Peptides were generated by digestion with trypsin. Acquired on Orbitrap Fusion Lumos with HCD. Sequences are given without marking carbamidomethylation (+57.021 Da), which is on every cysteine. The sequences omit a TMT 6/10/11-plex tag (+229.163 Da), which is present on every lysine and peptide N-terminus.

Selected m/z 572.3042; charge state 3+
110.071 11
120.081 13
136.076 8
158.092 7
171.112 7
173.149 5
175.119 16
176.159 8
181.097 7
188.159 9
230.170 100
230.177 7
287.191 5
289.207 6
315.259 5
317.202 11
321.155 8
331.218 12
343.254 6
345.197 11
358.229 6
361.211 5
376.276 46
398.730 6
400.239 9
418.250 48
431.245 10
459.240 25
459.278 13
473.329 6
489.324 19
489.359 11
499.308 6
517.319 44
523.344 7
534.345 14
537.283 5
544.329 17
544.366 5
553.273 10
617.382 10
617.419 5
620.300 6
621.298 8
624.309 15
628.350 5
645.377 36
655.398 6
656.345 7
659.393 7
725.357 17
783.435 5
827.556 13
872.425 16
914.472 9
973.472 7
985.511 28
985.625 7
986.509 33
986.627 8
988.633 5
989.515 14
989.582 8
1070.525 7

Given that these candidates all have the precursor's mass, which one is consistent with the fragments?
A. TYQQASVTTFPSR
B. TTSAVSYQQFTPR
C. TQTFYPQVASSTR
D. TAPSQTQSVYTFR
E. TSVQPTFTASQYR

Option E.

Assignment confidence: 99%
Explained peaks: 120.081 is imm F; 136.076 is imm Y; 158.092 is y1-17; 175.119 is y1; 230.170 is cleaved tag; 321.155 is y2-17; 331.218 is b1; 400.239 is b2-18; 418.250 is b2; 489.324 is a3; 499.308 is b3-18; 517.319 is b3; 553.273 is y4; 617.382 is a4; 624.309 is y5; 628.350 is b4-17; 645.377 is b4; 725.357 is y6; 872.425 is y7; 973.472 is y8; 1070.525 is y9